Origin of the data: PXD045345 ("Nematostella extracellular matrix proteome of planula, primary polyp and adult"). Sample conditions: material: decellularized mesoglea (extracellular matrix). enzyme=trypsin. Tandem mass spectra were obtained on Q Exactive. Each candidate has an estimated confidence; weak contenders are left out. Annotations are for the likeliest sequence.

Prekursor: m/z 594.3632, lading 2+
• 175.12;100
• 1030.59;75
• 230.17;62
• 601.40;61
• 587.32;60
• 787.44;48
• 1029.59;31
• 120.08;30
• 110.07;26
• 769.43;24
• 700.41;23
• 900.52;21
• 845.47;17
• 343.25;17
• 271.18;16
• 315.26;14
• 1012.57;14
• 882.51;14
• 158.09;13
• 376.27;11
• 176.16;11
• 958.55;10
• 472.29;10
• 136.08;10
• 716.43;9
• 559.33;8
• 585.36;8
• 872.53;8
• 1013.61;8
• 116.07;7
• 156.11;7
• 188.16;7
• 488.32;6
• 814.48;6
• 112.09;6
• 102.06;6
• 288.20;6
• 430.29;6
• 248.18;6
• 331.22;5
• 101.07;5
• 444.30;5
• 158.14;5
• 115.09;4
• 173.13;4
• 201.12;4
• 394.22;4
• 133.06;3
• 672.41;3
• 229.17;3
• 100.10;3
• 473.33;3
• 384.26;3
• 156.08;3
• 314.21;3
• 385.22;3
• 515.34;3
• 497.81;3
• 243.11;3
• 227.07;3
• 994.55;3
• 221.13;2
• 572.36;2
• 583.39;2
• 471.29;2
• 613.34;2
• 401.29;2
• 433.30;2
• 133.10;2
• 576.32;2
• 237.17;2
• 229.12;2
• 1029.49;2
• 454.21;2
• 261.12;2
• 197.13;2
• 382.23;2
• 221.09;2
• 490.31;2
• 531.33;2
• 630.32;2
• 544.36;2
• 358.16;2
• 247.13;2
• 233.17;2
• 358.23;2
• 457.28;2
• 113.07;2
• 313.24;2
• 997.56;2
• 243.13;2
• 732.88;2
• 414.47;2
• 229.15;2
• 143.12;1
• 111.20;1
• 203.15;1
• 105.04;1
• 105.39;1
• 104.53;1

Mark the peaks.
- E immonium, 102.06
- R-NH3 immonium, 112.09
- y1-NH3, 158.09
- int. IS-CO, 173.13
- y1, 175.12
- int. IS, 201.12
- int. DI, 229.12
- cleaved tag, 230.17
- y2-NH3, 271.18
- y2, 288.20
- int. ISI, 314.21
- a1, 315.26
- b1, 343.25
- int. EDI, 358.16
- y3-NH3, 384.26
- y3, 401.29
- a2, 444.30
- y4-NH3, 471.29
- b2, 472.29
- y4, 488.32
- a3, 559.33
- y5-H2O, 583.39
- precursor-H2O²⁺, 585.36
- b3, 587.32
- y5, 601.40
- a4, 672.41
- b4, 700.41
- y6, 716.43
- b5-H2O, 769.43
- b5, 787.44
- y7, 845.47
- a6, 872.53
- b6-H2O, 882.51
- b6, 900.52
- b7, 1013.61

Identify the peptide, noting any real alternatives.
(+229.16)-IEDISILR (99%)